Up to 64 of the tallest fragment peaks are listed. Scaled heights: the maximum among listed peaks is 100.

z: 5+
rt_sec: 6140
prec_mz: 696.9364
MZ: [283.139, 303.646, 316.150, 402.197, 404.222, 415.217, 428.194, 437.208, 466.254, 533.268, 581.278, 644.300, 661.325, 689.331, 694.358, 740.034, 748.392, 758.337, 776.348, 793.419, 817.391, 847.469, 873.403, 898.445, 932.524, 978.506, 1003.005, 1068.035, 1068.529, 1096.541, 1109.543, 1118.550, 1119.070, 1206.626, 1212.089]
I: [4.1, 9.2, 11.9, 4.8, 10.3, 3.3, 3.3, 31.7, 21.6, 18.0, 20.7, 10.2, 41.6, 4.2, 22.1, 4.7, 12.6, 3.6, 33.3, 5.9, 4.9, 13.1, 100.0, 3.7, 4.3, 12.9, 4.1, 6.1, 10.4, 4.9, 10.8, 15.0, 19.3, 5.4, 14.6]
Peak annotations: 404.22 (y3); 533.27 (y4); 661.33 (y5); 776.35 (y6); 873.40 (y7); 437.21 (y7++); 402.20 (b4); 689.33 (b6); 817.39 (b7); 1068.04 (b18++); 1118.55 (b19++); 644.30 (y5-NH3); 758.34 (y6-H2O); 428.19 (y7-H2O++); 283.14 (b3-H2O); 1109.54 (b19-H2O++); 1068.53 (b18++ 13C)
Sequence: DGKTWTQSTEKDFRPLLMTWWPDQETQR
Confidence in the match: 90%
Modifications: none | Theoretical neutral mass: 3479.6568 Da | Error: -3.2 ppm | Bonds covered: 10 of 27 | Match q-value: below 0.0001 | Species: Streptococcus mutans | Residues whose order the peaks leave open: D1-T4, W5-T6, S8-M18, T26-R28
Likely co-fragmented peptide: ALHDNFSIKEGLM(ox)TTIHAYTGDQMVLDGPHR [z=5] - 466.25 (y4); 581.28 (y5); 694.36 (y6); 898.45 (b8)

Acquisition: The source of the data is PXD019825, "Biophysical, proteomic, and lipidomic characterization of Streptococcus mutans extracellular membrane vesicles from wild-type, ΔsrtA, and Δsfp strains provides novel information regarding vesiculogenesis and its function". Sample: Streptococcus mutans serotype C. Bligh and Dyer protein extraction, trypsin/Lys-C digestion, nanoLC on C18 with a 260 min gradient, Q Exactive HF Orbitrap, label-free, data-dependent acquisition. Conditions of this sample: material: cytoplasmic membrane; medium: Terleckyj defined medium; genotype: sfp deletion. Proteolysis: trypsin. Acquired on Q Exactive HF.